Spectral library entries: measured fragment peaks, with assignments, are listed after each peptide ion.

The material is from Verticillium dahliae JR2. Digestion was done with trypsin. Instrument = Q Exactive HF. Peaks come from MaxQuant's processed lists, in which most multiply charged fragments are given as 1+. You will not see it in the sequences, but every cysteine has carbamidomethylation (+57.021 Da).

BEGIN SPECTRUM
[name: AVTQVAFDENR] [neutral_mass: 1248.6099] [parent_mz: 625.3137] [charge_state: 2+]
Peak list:
(101.072,6) <Imm-Q>
(110.071,3)
(119.082,9)
(120.081,9) <Imm-F>
(129.103,21)
(130.086,6)
(136.076,3)
(143.118,33) <a2>
(147.113,10)
(157.098,2)
(159.114,2)
(167.081,6)
(170.093,3)
(171.113,23) <b2>
(175.119,14) <y1>
(183.114,3) <int. VT-H2O>
(185.092,3)
(185.165,3)
(188.103,3)
(195.076,6)
(200.139,3) <int. QV-CO>
(201.124,3) <int. VT>
(202.119,2) <int. TQ-CO>
(209.092,2)
(212.103,2) <int. TQ-H2O>
(216.097,8) <int. EN-CO>
(217.119,3)
(223.426,2)
(226.119,8)
(228.135,7) <int. QV>
(230.114,37) <int. TQ>
(244.092,3) <int. EN>
(254.151,3) <b3-H2O>
(255.146,14)
(271.177,2)
(272.131,2)
(272.163,3) <b3>
(289.159,10) <y2>
(311.169,2) <int. VTQ-H2O>
(329.183,12) <int. VTQ>
(341.221,2)
(382.208,8) <b4-H2O>
(385.255,3)
(390.233,2)
(400.220,10) <b4>
(418.204,13) <y3>
(476.214,6)
(501.283,2)
(533.233,13) <y4>
(592.296,3)
(619.364,2)
(680.300,32) <y5>
(685.364,52)
(751.337,100) <y6>
(756.397,6)
(843.430,3)
(850.408,66) <y7>
(860.436,3)
(960.454,3) <y8-H2O>
(961.432,9) <y8-NH3>
(978.464,14) <y8>
(1007.500,7)
(1079.510,22) <y9>
(1526.883,10)
END SPECTRUM
Match probability: 99%